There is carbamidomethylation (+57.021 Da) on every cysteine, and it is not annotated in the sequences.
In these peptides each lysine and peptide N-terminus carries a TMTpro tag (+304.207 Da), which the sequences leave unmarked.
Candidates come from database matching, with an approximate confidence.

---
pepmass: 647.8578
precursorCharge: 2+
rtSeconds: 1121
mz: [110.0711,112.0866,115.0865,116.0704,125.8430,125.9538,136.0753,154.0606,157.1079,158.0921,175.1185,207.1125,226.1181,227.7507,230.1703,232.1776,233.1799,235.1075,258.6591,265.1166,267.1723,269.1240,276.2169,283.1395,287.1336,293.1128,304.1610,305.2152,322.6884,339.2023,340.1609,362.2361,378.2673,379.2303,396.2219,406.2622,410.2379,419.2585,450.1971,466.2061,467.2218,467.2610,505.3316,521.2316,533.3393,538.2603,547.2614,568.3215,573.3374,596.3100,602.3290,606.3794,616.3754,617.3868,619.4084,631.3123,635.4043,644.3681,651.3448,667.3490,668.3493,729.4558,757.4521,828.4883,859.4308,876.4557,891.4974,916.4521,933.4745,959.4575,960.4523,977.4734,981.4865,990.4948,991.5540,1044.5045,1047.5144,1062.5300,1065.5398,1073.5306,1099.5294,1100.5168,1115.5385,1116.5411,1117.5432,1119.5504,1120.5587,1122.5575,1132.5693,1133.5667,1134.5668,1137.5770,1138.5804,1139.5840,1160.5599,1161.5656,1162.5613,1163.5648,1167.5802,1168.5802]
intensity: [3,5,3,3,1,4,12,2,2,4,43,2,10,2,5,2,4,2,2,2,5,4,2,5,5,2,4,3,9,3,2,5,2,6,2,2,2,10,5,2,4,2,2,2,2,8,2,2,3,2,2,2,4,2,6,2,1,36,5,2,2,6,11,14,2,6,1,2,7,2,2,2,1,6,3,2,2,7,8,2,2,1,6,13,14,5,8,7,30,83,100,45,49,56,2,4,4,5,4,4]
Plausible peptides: {"GGPQIAYER": "confident"}
PTMs: only the fixed ones; Molecular formula: C51[13C]7H92N14[15N]2O17; Calculated monoisotopic mass: 1293.7002 Da; Error: +0.7 ppm; Intensity explained: 27%; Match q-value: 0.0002; Protein match: NEDD4-like E3 ubiquitin-protein ligase WWP1 (WWP1, Q9H0M0); Protein's organism: Homo sapiens
Peak labels:
- y1, 175.1185
- y2, 304.1610
- y3, 467.2218
- y4, 538.2603
- y5, 651.3448
- y7, 876.4557
- y8, 933.4745
- b1, 362.2361
- b2, 419.2585
- b4, 644.3681
- b5, 757.4521
- b6, 828.4883
- b7, 991.5540
- y1-H2O, 157.1079
- y1-NH3, 158.0921
- y2-NH3, 287.1336
- y3-NH3, 450.1971
- y4-NH3, 521.2316
- y7-NH3, 859.4308
- y8-NH3, 916.4521
- a4, 616.3754
- a5, 729.4558
- GPQ internal, 283.1395
- PQI internal, 339.2023
- GPQI internal, 396.2219
- PQIA internal, 410.2379
- imm(R-NH3), 112.0866
- imm(Y), 136.0753
- intact tag, 305.2152

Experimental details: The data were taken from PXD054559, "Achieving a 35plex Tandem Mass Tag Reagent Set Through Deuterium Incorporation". The sample was sourced from Homo sapiens. Digestion: trypsin. The fragmentation method was HCD.